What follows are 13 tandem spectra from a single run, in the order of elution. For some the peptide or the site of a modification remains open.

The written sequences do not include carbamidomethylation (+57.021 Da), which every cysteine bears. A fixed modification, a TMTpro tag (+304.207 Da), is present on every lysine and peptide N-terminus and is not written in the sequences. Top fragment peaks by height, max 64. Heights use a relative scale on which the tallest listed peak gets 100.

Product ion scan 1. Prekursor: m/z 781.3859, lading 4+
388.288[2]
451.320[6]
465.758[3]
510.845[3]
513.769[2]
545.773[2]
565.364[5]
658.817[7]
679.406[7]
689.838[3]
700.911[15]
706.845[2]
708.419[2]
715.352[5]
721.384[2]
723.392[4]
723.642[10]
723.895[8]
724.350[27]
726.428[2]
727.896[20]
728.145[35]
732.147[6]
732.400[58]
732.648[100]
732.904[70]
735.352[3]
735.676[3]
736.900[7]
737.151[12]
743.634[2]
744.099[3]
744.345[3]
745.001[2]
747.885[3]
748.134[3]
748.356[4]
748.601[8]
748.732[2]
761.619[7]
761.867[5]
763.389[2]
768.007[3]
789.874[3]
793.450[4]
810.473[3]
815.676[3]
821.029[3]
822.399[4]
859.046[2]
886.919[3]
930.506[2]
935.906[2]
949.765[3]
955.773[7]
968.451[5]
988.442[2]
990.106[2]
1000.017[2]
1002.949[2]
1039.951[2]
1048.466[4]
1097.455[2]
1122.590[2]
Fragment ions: y1+ +K 451.320; y3++ +HK 510.845; y7++ 726.428; y12++ 1000.017; b4+ 721.384; y9-H3PO4++ 810.473; b7-H3PO4++ 513.769; b16-H3PO4++ 1002.949
Ranking:
1. NSSQHS[Phospho]VGSHS[Phospho]VSSQEHKK (low, 55%)
2. NSSQHS[Phospho]VGS[Phospho]HSVSSQEHKK (very low, 10%)
3. NSSQHS[Phospho]VGSHSVSS[Phospho]QEHKK (very low, 5%)
4. NSSQHS[Phospho]VGSHSVS[Phospho]SQEHKK (very low, 5%)
5. something else (very low, 25%)
Localization is not certain.
Measured neutral mass: 3121.514 Da

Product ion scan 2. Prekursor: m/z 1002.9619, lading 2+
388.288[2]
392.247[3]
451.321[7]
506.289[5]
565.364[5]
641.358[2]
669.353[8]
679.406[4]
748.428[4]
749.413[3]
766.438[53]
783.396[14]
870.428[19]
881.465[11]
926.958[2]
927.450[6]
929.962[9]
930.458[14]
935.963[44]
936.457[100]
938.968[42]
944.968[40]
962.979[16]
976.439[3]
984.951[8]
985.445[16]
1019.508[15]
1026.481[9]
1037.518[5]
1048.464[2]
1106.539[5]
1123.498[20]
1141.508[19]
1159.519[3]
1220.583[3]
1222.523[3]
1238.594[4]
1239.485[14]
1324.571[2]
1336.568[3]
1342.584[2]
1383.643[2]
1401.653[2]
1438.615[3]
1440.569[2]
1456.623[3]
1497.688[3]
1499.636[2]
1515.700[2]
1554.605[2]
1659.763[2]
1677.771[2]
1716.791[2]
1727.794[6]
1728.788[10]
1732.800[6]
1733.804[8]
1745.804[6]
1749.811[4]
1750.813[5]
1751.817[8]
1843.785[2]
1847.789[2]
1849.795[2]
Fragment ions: y1+ +K 451.321; y2+ +N 565.364; y3+ +N 679.406; y4+ +S 766.438; y5+ +D 881.465; y6+ +S[Phospho] 1048.464; y8+ +SS 1222.523; y9+ +N 1336.568; y10+ +Y 1499.636; b1+ +S 392.247; b2+ +N 506.289; b3+ +Y 669.353; b4+ +N 783.396; b5+ +S 870.428; b8+ +SS[Phospho]D 1239.485; b10+ +SN 1440.569; b11+ +N 1554.605; y4-H2O+ 748.428; y4-NH3+ 749.413; y7-H3PO4+ 1037.518; y9-H3PO4+ 1238.594; y10-H3PO4+ 1401.653; y11-H3PO4+ 1515.700; b7-H3PO4+ 1026.481; b8-H3PO4+ 1141.508; b10-H3PO4+ 1342.584; b11-H3PO4+ 1456.623; a3+ 641.358
Ranking:
1. SNYNSSS[Phospho]DSNNK (high, 90%)
2. SNYNSS[Phospho]SDSNNK (very low, 10%)
Localization is not certain.
PTMs: phosphorylation on S7
Monoisotopic mass: 2003.9083 Da
Share of listed intensity explained: 33%
Measured neutral mass: 2003.909 Da

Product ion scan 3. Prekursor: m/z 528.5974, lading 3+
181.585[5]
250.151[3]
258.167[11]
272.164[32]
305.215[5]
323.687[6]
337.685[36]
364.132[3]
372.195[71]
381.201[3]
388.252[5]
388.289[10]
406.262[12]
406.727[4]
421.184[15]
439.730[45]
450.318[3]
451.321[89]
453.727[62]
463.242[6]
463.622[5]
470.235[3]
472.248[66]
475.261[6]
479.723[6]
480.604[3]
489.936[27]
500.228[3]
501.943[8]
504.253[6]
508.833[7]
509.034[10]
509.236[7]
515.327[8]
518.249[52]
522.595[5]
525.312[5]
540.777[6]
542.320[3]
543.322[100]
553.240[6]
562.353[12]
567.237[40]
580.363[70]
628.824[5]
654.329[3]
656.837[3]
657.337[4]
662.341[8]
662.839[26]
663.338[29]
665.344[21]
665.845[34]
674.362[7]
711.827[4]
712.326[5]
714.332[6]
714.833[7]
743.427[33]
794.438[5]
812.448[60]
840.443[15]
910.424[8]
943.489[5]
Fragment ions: y1+ +K 451.321; y2+ +E 580.363; y3+ +Y 743.427; y4+ +S[Phospho] 910.424; b1+ +T 406.262; b2+ +H 543.322; b2++ 272.164; b3+ +M 674.362; b3++ 337.685; b4++ +S[Phospho] 421.184; b6++ +YE 567.237; y2-H2O+ 562.353; y4-H3PO4+ 812.448; y4-H3PO4++ 406.727; y5-H3PO4+ 943.489; y5-H3PO4++ 472.248; y6-H3PO4++ 540.777; b2-H2O+ 525.312; b4-H3PO4++ 372.195; b5-H3PO4++ 453.727; b6-H3PO4++ 518.249; a2+ 515.327; precursor-H2O+++ 522.595; intact tag 305.215
Ranking:
1. THMS[Phospho]YEK (very high, 99%)
PTMs: phosphorylation on S4
Monoisotopic mass: 1582.7712 Da
Share of listed intensity explained: 68%
Measured neutral mass: 1582.770 Da

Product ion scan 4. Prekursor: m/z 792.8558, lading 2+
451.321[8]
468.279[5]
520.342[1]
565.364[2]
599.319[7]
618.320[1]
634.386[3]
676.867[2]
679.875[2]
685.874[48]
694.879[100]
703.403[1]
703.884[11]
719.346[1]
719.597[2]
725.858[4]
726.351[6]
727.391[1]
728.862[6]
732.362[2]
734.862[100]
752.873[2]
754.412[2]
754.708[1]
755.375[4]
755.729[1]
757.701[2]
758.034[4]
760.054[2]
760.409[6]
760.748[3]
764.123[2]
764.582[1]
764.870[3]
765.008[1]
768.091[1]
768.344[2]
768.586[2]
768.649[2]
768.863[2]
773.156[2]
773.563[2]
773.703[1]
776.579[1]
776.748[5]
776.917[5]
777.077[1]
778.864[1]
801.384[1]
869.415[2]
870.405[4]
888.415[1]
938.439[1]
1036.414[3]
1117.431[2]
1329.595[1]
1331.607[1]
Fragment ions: y1+ +K 451.321; y2+ +S[Phospho] 618.320; y3+ +N 732.362; y6+ +MSS[Phospho] 1117.431; b1+ +Y 468.279; b2+ +M 599.319; y2-H3PO4+ 520.342; y3-H3PO4+ 634.386; y4-H3PO4+ 801.384; y5-H3PO4+ 888.415; b4-H3PO4+ 755.375; b5-H3PO4+ 869.415; b6-H3PO4+ 1036.414
Ranking:
1. YMSS[Phospho]NS[Phospho]K (moderate, 75%)
2. YMS[Phospho]SNS[Phospho]K (very low, 10%)
Localization is not certain.
Measured neutral mass: 1583.697 Da

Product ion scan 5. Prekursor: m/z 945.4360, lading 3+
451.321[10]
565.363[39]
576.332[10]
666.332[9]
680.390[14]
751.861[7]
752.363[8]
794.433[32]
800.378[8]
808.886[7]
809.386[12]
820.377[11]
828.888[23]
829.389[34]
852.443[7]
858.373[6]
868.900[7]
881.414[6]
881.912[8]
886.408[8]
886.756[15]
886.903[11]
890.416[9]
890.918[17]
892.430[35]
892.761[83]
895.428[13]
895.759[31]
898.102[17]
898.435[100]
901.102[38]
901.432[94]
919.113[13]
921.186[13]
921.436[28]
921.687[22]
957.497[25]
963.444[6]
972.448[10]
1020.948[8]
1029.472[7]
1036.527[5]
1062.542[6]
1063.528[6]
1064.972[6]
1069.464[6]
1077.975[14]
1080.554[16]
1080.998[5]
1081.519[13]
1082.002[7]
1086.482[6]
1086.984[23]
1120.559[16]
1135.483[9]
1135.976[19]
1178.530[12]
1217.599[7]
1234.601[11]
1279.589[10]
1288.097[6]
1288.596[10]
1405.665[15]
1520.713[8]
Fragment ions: y1+ +K 451.321; y2+ +N 565.363; y3+ +D 680.390; y4+ +N 794.433; y5+ +Y 957.497; y6+ +Y 1120.559; y7+ +N 1234.601; y9+ +GN 1405.665; y11++ +HN 828.888; y12++ +D 886.408; y15++ +FEL 1080.998; b7+ 1178.530; b16++ 1135.483; y11-NH3++ 820.377; b3-H3PO4+ 576.332; b5-H3PO4+ 852.443; b7-H3PO4+ 1080.554; b9-H3PO4++ 666.332; b11-H3PO4++ 751.861; b12-H3PO4++ 808.886; b13-H3PO4++ 890.416; b16-H3PO4++ 1086.482; b11-H3PO4++ 13C 752.363; b12-H3PO4++ 13C 809.386; y11++ 13C 829.389; y12++ 13C 886.903; b13-H3PO4++ 13C 890.918; b16++ 13C 1135.976
Ranking:
1. TTS[Phospho]FELDHNGNNYYNDNK (low, 55%)
2. T[Phospho]TSFELDHNGNNYYNDNK (very low, 20%)
3. TT[Phospho]SFELDHNGNNYYNDNK (very low, 20%)
Localization is not certain.
Measured neutral mass: 2833.286 Da

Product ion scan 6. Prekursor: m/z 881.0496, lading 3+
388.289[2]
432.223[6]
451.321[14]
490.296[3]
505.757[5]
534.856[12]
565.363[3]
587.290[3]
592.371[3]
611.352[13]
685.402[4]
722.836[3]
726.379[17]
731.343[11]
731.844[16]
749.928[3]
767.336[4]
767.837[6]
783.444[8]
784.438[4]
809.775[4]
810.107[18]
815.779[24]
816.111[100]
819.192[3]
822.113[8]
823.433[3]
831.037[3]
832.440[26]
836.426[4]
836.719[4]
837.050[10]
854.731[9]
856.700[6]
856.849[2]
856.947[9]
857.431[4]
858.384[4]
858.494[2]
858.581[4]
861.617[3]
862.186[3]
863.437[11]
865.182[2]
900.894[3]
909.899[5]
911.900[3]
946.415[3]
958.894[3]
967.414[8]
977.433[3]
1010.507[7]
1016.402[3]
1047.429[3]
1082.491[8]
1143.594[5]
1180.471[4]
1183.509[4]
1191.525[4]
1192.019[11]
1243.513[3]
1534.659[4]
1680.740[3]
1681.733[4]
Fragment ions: y1+ +K 451.321; y2+ +C 611.352; y3+ +D 726.379; y4+ +H 863.437; y4++ 432.223; y5+ +F 1010.507; y5++ 505.757; y6++ +Y 587.290; y9++ +SSN 731.343; b2+ +GQ 490.296; b7+ 1180.471; y9-NH3++ 722.836; b5-H3PO4+ 836.426; b6-H2O+ 1047.429; b7-H3PO4+ 1082.491; b12-H3PO4+ 1680.740; y9++ 13C 731.844; b12-H3PO4+ 13C 1681.733
Ranking:
1. GQYS[Phospho]NMDSSNYFHDCK (very high, 99%)
PTMs: phosphorylation on S4
Monoisotopic mass: 2640.1271 Da
Share of listed intensity explained: 27%
Measured neutral mass: 2640.127 Da

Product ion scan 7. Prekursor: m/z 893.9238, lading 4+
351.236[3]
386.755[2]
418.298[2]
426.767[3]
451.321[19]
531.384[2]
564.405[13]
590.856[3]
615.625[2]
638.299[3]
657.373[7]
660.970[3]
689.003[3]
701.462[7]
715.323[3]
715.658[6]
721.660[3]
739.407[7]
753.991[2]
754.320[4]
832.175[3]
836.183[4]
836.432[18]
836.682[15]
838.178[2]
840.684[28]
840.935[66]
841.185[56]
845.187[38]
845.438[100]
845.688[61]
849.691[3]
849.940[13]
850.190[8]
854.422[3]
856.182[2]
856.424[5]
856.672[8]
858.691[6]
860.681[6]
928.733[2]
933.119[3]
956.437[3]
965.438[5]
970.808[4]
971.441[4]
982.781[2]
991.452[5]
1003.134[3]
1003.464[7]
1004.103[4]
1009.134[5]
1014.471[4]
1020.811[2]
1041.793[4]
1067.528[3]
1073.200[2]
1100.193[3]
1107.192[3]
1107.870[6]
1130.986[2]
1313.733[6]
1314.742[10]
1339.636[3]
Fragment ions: y1+ +K 451.321; y2+ +L 564.405; y3+ +H 701.462; y3++ 351.236; y4++ +A 386.755; y15+++ 753.991; b1+ +I 418.298; b2+ +L 531.384; b9+ 1313.733; b9++ 657.373; y13-H3PO4++ 956.437; b5-H2O++ 426.767; b8-H2O++ 590.856; y15+++ 13C 754.320; b9+ 13C 1314.742
Ranking:
1. ILHTTVQTDYSS[Phospho]NRS[Phospho]NCETEAHLK (very low, 15%)
2. ILHTTVQTDYS[Phospho]SNRS[Phospho]NCETEAHLK (very low, 10%)
3. ILHTTVQTDYSSNRS[Phospho]NCET[Phospho]EAHLK (very low, 10%)
4. ILHTTVQTDYSS[Phospho]NRSNCET[Phospho]EAHLK (very low, 10%)
5. something else (low, 55%)
Localization is not certain.
Measured neutral mass: 3571.666 Da

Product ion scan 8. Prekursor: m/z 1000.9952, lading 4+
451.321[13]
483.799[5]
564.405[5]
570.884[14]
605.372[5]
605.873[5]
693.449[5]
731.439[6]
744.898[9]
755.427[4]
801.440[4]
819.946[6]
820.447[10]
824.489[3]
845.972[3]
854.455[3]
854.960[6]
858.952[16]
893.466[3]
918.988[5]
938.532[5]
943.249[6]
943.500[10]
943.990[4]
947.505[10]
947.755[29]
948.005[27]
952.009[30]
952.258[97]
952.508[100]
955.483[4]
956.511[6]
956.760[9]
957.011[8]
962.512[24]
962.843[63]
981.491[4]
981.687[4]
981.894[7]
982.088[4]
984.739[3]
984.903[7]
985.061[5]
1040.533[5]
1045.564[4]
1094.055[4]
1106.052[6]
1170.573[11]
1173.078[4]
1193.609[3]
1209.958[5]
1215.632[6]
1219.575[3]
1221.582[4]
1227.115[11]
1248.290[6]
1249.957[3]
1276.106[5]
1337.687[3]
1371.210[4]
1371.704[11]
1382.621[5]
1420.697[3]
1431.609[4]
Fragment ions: y1+ +K 451.321; y5++ 570.884; b3++ +NKD 483.799; b7++ 744.898; b8++ +I 801.440; b9++ +D 858.952; y8-H3PO4++ 731.439; y10-H3PO4++ 845.972; y14-H3PO4++ 1094.055; b10-H3PO4++ 893.466; b11-H3PO4++ 943.990
Ranking:
1. NKDETYEIDS[Phospho]TVENDS[Phospho]HDGSLKK (low, 60%)
2. NKDETYEIDST[Phospho]VENDS[Phospho]HDGSLKK (very low, 20%)
3. NKDETYEIDS[Phospho]TVENDSHDGS[Phospho]LKK (very low, 5%)
4. something else (very low, 15%)
Localization is not certain.
Measured neutral mass: 3999.952 Da

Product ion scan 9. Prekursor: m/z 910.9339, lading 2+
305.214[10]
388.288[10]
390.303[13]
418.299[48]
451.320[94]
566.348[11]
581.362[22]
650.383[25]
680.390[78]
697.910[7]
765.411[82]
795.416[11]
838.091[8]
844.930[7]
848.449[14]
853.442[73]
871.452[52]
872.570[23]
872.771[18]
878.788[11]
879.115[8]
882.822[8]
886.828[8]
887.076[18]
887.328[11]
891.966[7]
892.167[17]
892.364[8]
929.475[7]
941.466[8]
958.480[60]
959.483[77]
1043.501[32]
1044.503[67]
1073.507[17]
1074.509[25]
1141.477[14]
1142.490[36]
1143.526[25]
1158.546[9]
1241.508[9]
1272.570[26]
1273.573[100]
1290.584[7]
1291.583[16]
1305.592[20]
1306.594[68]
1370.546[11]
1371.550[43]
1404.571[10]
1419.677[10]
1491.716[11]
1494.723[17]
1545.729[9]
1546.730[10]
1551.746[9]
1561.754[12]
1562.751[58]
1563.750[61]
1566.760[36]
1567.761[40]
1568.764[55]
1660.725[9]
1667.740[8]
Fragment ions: y1+ +K 451.320; y2+ +D 566.348; y3+ +N 680.390; y4+ +D 795.416; y5+ +Y 958.480; y6+ +D 1073.507; b1+ +L 418.299; b2+ +Y 581.362; b6+ 1141.477; b8+ +ND 1370.546; y8-H3PO4+ 1305.592; b3-H3PO4+ 650.383; b4-H3PO4+ 765.411; b6-H3PO4+ 1043.501; b8-H3PO4+ 1272.570; a1+ 390.303; intact tag 305.214
Ranking:
1. LYS[Phospho]DYDNDK (very high, 99%)
PTMs: phosphorylation on S3
Monoisotopic mass: 1819.8527 Da
Share of listed intensity explained: 33%
Measured neutral mass: 1819.853 Da

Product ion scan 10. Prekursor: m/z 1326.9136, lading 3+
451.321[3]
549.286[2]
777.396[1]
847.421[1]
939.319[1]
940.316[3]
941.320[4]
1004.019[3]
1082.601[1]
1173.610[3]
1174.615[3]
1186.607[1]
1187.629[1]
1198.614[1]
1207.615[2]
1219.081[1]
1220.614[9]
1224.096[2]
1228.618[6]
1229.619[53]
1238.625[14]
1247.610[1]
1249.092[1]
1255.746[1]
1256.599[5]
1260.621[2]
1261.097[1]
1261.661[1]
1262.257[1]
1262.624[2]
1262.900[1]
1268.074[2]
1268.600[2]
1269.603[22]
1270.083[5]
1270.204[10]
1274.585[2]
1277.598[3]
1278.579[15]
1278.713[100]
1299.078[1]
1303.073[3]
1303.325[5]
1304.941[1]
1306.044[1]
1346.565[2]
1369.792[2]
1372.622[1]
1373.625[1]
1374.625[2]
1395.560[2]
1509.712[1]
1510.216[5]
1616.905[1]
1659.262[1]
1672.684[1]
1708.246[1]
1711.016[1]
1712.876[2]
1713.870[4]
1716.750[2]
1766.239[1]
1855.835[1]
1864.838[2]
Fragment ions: y1+ +K 451.321; y7+ 1173.610; b4+ 1082.601; y7+ 13C 1174.615
Ranking:
1. DKDDEQSEDSNYDECEAS[Phospho]PYFEGEK (very low, 35%)
2. DKDDEQSEDS[Phospho]NYDECEASPYFEGEK (very low, 10%)
3. DKDDEQSEDSNY[Phospho]DECEASPYFEGEK (very low, 10%)
4. DKDDEQS[Phospho]EDSNYDECEASPYFEGEK (very low, 5%)
5. something else (low, 40%)
Localization is not certain.
Measured neutral mass: 3977.719 Da

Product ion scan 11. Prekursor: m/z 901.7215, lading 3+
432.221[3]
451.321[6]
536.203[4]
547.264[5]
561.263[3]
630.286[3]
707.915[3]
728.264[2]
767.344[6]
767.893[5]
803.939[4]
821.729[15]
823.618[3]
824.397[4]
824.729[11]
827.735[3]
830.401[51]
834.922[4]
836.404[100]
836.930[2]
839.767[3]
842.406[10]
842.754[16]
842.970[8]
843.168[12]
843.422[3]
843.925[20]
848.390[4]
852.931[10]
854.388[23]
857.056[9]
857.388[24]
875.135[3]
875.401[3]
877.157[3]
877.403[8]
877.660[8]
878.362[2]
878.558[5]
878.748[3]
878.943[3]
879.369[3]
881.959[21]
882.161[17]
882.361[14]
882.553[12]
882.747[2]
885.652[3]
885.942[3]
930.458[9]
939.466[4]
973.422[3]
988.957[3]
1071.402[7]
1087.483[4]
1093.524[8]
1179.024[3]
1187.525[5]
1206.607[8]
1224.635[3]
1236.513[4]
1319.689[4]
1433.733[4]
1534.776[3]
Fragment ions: y4+ 432.221; y5+ +E 561.263; y6+ +S[Phospho] 728.264; b5+ 930.458; b6+ +Y 1093.524; b7+ +I 1206.607; b8+ +L 1319.689; b9+ +N 1433.733; b10+ +T 1534.776; b17++ 1236.513; y6-H3PO4+ 630.286; y7-H3PO4+ 767.344; y9-H3PO4+ 1071.402; y9-H3PO4++ 536.203; b13-H3PO4++ 939.466; b15-H3PO4++ 1087.483; b17-H3PO4++ 1187.525
Ranking:
1. MTTYEYILNTS[Phospho]HHS[Phospho]EAEGR (high, 90%)
PTMs: phosphorylation on S11 and phosphorylation on S14
Monoisotopic mass: 2702.1410 Da
Share of listed intensity explained: 14%
Measured neutral mass: 2702.143 Da

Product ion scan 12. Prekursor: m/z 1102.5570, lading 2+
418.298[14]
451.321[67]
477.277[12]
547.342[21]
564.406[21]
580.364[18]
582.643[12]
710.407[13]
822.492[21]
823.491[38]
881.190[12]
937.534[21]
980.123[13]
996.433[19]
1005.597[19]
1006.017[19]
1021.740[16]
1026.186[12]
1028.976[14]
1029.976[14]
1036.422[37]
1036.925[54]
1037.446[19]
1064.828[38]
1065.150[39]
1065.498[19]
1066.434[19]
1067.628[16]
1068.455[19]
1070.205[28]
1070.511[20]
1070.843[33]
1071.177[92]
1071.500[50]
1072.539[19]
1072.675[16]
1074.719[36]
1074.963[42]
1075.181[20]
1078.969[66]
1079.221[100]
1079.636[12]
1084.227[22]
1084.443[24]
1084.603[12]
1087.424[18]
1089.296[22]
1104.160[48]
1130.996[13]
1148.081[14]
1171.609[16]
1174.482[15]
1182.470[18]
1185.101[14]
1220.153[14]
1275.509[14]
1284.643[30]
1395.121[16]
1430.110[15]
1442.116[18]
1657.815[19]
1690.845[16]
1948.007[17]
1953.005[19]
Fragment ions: y1+ +K 451.321; y2+ +I 564.406; y4+ +EE 822.492; b1+ +I 418.298; b2+ +E 547.342; b3+ +Y 710.407; b4+ +I 823.491; b5+ +N 937.534; b8-H3PO4+ 1284.643
Ranking:
1. IEYINYS[Phospho]DEEIK (very high, 99%)
PTMs: phosphorylation on S7
Monoisotopic mass: 2203.0947 Da
Share of listed intensity explained: 15%
Measured neutral mass: 2203.099 Da

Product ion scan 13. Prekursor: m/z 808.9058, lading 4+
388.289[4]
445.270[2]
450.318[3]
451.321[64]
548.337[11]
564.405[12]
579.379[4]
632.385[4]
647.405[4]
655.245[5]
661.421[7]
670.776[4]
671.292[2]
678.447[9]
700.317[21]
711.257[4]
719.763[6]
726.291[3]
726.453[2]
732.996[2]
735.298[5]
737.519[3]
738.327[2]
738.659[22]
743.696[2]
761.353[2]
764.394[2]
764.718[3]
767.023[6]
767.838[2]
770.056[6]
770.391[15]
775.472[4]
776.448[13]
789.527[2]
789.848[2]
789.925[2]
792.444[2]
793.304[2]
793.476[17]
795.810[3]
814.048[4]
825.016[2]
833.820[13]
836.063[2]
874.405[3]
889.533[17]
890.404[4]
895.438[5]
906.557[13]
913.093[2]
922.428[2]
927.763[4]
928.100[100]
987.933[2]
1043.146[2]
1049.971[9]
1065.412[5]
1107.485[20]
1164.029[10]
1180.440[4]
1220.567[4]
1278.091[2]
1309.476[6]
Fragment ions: y1+ +K 451.321; y2+ +L 564.405; y3+ +N 678.447; y4+ +D 793.476; y5+ +I 906.557; b6+ 1065.412; b7+ +D 1180.440; b8+ +E 1309.476; b12++ 1049.971; b13++ +D 1107.485; b14++ +I 1164.029; b15++ +I 1220.567; b16++ +D 1278.091; y3-NH3+ 661.421; y4-NH3+ 776.448; y5-NH3+ 889.533; y5-NH3++ 445.270; y9-NH3++ 825.016; int KD 548.337; int VKD 647.405
Ranking:
1. GY[Phospho]SEDEDEEEVKDIIDNLK (high, 90%)
2. GYS[Phospho]EDEDEEEVKDIIDNLK (very low, 5%)
Localization is not certain.
PTMs: phosphorylation on Y2
Monoisotopic mass: 3231.5894 Da
Share of listed intensity explained: 43%
Measured neutral mass: 3231.594 Da

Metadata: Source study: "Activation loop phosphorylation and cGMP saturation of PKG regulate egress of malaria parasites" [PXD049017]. Taxon: Plasmodium falciparum 3D7. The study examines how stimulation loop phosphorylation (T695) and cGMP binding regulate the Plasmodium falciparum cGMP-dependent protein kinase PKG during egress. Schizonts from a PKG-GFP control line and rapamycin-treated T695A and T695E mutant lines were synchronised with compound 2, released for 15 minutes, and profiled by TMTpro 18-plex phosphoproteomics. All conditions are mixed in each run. Sample details: strain: 3D7; material: schizonts; treatment: compound 2 for 2 h then washout for 15 min; extract: phosphopeptides (SMOAC TiO2 and Fe-NTA), high pH reversed-phase fraction; tmt mix: PKG-GFP control, pkg T695A and pkg T695E lines (rapamycin treated), 3 biological x 2 technical replicates; fraction: 4. Protein cleavage by trypsin. MS2 spectra: CID, acquired on Orbitrap Eclipse.